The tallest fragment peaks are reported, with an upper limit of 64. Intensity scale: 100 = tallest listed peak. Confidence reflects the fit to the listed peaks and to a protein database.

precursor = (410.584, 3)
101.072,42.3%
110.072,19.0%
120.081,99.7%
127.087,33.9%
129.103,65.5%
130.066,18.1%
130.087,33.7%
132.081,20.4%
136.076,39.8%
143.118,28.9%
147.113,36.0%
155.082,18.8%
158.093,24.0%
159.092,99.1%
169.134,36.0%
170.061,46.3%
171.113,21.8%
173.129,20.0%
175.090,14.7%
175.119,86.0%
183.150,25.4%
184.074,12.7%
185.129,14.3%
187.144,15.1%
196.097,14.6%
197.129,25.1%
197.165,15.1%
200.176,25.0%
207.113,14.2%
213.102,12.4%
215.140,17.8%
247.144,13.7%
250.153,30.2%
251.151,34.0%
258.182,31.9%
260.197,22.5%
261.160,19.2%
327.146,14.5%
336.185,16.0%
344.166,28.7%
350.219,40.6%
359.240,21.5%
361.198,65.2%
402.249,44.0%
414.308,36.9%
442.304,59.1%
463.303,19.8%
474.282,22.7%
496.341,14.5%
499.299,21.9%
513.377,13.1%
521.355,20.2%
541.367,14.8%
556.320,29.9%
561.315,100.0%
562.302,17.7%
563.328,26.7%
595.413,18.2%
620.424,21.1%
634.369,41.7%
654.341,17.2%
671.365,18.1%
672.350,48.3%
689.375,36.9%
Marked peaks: 175.119 -> y1, 361.198 -> y2, 474.282 -> y3, 561.315 -> y4, 689.375 -> y5, 442.304 -> b4, 541.367 -> b5, 158.093 -> y1-NH3, 671.365 -> y5-H2O, 672.350 -> y5-NH3, 336.185 -> y5-H2O++, 200.176 -> a2, 414.308 -> a4, 513.377 -> a5, 101.072 -> imm(Q), 159.092 -> imm(W)
Leading candidate: KVTIVQSLWR [secure]
Mods: none
Elemental formula: C57H96N16O14
Theoretical neutral mass: 1228.7292 Da
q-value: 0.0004
From protein: Myosin-2 (NCU01440, V5INB2)
Protein positions: 907-916
Organism: Neurospora crassa
Measured neutral mass: 1228.730 Da

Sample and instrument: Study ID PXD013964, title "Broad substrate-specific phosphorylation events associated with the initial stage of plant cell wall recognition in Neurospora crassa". Organism of origin: Neurospora crassa. Experimental condition: strain: FGSC 2489; genotype: wild type; medium: Vogel's salts, pre-grown on 2% sucrose; treatment: cellobiose; dose: 0.5%; time: 2 minute. Peptides were generated by digestion with trypsin. The measurements were made on Q Exactive.